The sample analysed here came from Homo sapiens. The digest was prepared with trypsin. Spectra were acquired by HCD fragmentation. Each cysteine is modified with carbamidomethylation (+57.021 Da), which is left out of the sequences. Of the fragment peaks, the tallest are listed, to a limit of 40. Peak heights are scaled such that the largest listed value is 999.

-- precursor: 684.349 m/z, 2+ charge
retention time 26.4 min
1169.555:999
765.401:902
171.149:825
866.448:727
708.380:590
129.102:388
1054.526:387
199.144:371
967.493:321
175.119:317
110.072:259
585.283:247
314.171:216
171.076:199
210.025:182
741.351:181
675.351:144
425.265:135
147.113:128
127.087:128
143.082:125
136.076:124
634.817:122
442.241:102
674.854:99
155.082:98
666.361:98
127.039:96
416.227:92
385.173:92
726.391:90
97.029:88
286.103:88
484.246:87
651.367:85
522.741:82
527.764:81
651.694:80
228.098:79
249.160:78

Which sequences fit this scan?
VVN[Deamidated]STTGPGEHLR - confident, 99%

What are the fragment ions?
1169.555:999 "y(11)"
765.401:902 "y(7)"
171.149:825 "a(2)"
866.448:727 "y(8)"
708.380:590 "y(6)"
129.102:388 "none"
1054.526:387 "y(10)"
199.144:371 "b(2)"
967.493:321 "y(9)"
175.119:317 "y(1)"
110.072:259 "Imm-H"
585.283:247 "y(11)(2+)"
314.171:216 "b(3)"
171.076:199 "none"
210.025:182 "none"
741.351:181 "none"
675.351:144 "prec-H2O(2+)"
425.265:135 "y(3)"
147.113:128 "none"
127.087:128 "int. GP-CO"
143.082:125 "none"
136.076:124 "none"
634.817:122 "y(12)(2+)"
442.241:102 "none"
674.854:99 "none"
155.082:98 "int. GP"
666.361:98 "none"
127.039:96 "none"
416.227:92 "none"
385.173:92 "none"
726.391:90 "none"
97.029:88 "none"
286.103:88 "none"
484.246:87 "y(9)(2+)"
651.367:85 "none"
522.741:82 "none"
527.764:81 "y(10)(2+)"
651.694:80 "none"
228.098:79 "none"
249.160:78 "none"